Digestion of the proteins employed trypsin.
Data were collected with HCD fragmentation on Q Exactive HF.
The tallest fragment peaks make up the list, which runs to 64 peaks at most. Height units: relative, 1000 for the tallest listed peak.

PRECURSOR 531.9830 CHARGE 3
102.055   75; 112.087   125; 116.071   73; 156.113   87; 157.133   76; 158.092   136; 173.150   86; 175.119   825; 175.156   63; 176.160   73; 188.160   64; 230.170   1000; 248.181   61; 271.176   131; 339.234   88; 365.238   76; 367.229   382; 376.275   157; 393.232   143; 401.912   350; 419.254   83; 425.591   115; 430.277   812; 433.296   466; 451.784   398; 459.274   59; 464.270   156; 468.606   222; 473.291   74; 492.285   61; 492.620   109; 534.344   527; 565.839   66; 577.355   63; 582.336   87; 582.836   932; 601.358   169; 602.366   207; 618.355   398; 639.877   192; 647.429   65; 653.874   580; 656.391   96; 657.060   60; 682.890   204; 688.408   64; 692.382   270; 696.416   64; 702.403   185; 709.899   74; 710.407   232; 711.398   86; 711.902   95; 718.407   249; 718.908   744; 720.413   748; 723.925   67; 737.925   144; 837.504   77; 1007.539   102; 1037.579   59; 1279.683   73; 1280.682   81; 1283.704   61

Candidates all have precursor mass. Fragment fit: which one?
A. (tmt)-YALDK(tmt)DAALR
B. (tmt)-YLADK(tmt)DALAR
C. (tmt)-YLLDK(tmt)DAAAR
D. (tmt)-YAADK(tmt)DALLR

It's A: (tmt)-YALDK(tmt)DAALR. Matched b and y fragment ions: 12 for A, 10 for B, 4 for C and 7 for D.

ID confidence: confident
Fragment assignments: 175.12 y1 | 430.28 y4 | 451.78 y6^2+ | 565.84 y8^2+ | 601.36 y9^2+ | 393.23 b1 | 464.27 b2 | 577.36 b3 | 692.38 b4 | 582.84 b6^2+ | 618.36 b7^2+ | 653.87 b8^2+ | 158.09 y1-17 | 271.18 y2-17 | 365.24 a1 | 112.09 imm R-17 | 230.17 intact tag